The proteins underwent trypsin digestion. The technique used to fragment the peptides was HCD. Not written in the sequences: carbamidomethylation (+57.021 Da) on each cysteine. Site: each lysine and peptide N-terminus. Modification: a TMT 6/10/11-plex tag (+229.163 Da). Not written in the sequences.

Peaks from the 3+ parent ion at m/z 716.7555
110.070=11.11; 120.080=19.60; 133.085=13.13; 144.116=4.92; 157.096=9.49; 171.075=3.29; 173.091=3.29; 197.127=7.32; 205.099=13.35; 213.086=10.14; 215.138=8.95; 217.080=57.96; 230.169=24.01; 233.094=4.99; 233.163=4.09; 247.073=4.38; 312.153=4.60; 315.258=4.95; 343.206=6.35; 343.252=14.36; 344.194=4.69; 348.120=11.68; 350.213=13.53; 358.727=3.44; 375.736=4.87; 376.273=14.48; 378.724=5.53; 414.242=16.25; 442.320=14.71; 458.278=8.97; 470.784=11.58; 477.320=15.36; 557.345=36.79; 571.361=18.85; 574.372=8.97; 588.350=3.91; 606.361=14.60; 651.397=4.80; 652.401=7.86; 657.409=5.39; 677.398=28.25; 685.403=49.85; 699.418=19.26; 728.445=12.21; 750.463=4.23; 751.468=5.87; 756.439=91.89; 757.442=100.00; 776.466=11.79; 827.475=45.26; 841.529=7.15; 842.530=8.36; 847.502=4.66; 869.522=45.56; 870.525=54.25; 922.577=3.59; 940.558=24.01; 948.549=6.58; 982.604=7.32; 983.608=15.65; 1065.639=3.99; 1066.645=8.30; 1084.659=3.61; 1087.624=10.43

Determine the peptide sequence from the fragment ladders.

The precursor's neutral mass is 2147.245 Da, given m/z 716.7555 and charge 3+.

The y series goes from the C-terminus, and its starting value is water plus a proton (19.018):
y1 376.273: +357.255 = K(+229.16)
y2 477.320: +101.047 = T
y3 606.361: +129.041 = E
y4 677.398: +71.037 = A
y5 776.466: +99.068 = V
y6 847.502: +71.036 = A
y7 948.549: +101.047 = T
Between the last y ion and the whole peptide (MH+): 1199.70 = residues not identified by this step

b-ion ladder, read starting at the N-terminus, from a single proton (1.007):
b2 458.278: +457.271 = tentatively D + L/I, or E + V, or M + P, after taking off the terminal +229.16, order unknown
b3 571.361: +113.083 = L/I
b4 699.418: +128.057 = Q
b5 827.475: +128.057 = Q
b6 940.558: +113.083 = L/I
b7 1087.624: +147.066 = F

The complement of y 948.549 lies 113.09 from b 1087.624: L/I

What the steps support is (457.271 Da)LQQLFLTAVAETK; they leave the rest open. Leu and Ile weigh the same, so both are written L.

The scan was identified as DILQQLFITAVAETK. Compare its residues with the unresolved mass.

- (+229.16)-DI: calculated 457.274, observed 457.271
Total: 2147.261 Da calculated, 2147.245 Da from the precursor.

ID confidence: 98%
Peak identities:
120.08  immonium F
230.17  whole tag
376.27  y1
458.28  b2
477.32  y2
571.36  b3
588.35  y3-H2O
606.36  y3
677.40  y4
699.42  b4
776.47  y5
827.48  b5
847.50  y6
940.56  b6
948.55  y7
1087.62  b7